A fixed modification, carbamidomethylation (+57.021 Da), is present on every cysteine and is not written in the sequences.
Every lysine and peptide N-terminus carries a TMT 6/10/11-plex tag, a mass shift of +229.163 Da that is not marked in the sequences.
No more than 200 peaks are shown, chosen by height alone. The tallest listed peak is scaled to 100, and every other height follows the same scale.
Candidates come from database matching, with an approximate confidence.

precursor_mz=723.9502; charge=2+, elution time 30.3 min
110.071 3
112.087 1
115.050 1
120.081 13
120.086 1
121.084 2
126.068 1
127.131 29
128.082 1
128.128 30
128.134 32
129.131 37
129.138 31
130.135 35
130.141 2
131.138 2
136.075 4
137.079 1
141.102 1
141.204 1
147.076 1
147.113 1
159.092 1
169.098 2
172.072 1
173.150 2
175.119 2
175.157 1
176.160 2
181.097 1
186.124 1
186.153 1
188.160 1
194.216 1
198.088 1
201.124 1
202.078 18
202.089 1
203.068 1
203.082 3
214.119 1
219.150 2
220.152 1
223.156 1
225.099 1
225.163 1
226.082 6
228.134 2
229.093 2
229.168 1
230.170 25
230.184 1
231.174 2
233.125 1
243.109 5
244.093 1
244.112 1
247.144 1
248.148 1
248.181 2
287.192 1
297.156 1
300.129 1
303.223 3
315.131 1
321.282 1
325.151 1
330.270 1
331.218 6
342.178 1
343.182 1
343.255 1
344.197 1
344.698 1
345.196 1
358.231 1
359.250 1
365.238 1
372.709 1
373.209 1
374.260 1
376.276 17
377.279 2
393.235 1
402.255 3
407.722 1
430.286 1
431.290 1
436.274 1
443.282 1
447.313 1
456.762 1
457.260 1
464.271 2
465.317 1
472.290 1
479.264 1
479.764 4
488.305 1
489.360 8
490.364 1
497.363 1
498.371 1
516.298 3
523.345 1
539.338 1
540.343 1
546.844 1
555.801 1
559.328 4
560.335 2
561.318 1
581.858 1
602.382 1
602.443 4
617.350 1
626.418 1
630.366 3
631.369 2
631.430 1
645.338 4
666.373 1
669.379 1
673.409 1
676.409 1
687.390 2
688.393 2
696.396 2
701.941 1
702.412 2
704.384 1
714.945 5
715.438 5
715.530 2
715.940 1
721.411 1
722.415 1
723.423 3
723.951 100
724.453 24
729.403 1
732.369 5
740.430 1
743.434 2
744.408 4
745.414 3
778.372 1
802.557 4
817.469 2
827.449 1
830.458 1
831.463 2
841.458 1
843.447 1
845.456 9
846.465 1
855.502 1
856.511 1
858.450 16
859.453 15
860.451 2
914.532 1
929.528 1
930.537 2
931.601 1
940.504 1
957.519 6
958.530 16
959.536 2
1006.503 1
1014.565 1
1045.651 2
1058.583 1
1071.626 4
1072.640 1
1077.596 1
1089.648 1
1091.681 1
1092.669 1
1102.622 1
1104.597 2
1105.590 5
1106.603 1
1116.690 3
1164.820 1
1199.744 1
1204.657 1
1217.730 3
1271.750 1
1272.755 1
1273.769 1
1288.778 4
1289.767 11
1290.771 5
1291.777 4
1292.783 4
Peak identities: 127.131 -> reporter ion; 128.128 -> reporter ion; 128.134 -> reporter ion; 129.131 -> reporter ion; 129.138 -> reporter ion; 130.135 -> reporter ion; 130.141 -> reporter ion; 131.138 -> reporter ion; 230.170 -> intact tag; 231.174 -> intact tag isotope; 303.223 -> a1; 315.131 -> int ANE; 331.218 -> b1; 359.250 -> y1-NH3; 374.260 -> a2; 376.276 -> y1; 377.279 -> y1 isotope; 402.255 -> b2; 488.305 -> a3; 489.360 -> y2; 490.364 -> y2 isotope; 516.298 -> b3; 602.443 -> y3; 645.338 -> b4; 714.945 -> parent-H2O++; 715.530 -> y4; 723.951 -> parent++; 724.453 -> parent++ isotope; 732.369 -> b5; 802.557 -> y5; 827.449 -> b6-H2O; 845.456 -> b6; 846.465 -> b6 isotope; 931.601 -> y6; 958.530 -> b7; 959.536 -> b7 isotope; 1045.651 -> y7; 1071.626 -> b8; 1116.690 -> y8
First choice: TANESLIIK
Assignment confidence: 99%
Chemical formula: C59[13C]8H117N13[15N]2O19
Backbone bonds with an ion: 8 of 8
Residues whose order the peaks leave open: none

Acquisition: This one is from Chryseobacterium sp. P567. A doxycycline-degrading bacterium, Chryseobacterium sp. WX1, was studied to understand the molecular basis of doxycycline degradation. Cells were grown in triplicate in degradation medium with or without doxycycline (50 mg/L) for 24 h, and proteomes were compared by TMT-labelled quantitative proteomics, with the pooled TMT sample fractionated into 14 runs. Recorded for this sample: strain: WX1; material: cells; time: 24 h; medium: doxycycline degradation medium. Protein digestion was performed with trypsin. Fragment spectra were generated by HCD and measured on Orbitrap Exploris 480.